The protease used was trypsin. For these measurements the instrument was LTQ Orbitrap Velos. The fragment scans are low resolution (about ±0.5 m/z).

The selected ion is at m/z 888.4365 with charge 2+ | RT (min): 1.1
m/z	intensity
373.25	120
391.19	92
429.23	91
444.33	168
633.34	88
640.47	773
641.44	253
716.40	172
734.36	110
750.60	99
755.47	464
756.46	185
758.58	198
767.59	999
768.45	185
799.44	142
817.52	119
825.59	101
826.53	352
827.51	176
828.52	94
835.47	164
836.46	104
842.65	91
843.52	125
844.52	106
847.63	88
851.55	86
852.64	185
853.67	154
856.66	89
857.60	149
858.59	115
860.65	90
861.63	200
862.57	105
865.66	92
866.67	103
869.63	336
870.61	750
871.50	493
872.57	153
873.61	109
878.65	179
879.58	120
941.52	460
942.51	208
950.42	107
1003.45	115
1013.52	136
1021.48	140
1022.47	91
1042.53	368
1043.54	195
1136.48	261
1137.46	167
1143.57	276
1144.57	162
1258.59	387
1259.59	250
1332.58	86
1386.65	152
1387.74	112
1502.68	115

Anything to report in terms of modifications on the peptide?
None.

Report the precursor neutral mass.
1774.858 Da [(m/z − 1.00728) × 2].

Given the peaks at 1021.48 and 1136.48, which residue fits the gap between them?
Between the peaks lies a gap of 115.00, matching aspartate (D), for which the residue mass is 115.03.

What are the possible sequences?
EIFGADTTDADPVAVVR (prob. 99%)

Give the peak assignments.
ion	m/z
y3	373.25
b4-H2O	429.23
y4	444.33
b6	633.34
y6	640.47
y6 isotope	641.44
b7-H2O	716.40
b7	734.36
y7	755.47
y7 isotope	756.46
y15++	767.59
y8	826.53
y8 isotope	827.51
b8	835.47
b8 isotope	836.46
y9	941.52
y9 isotope	942.51
b9	950.42
b10-H2O	1003.45
b10	1021.48
b10 isotope	1022.47
y10	1042.53
y10 isotope	1043.54
b11	1136.48
b11 isotope	1137.46
y11	1143.57
y11 isotope	1144.57
y12	1258.59
y12 isotope	1259.59
b13	1332.58
y14	1386.65
y14 isotope	1387.74
b15	1502.68

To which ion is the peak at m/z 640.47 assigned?
Peak m/z 640.47 -> y6: the last 6 residues (PVAVVR), charge 1+.

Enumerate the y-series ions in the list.
y3, y4, y6, y7, y8, y9, y10, y11, y12, y14 and y15.

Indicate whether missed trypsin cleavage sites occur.
Missed sites: 0.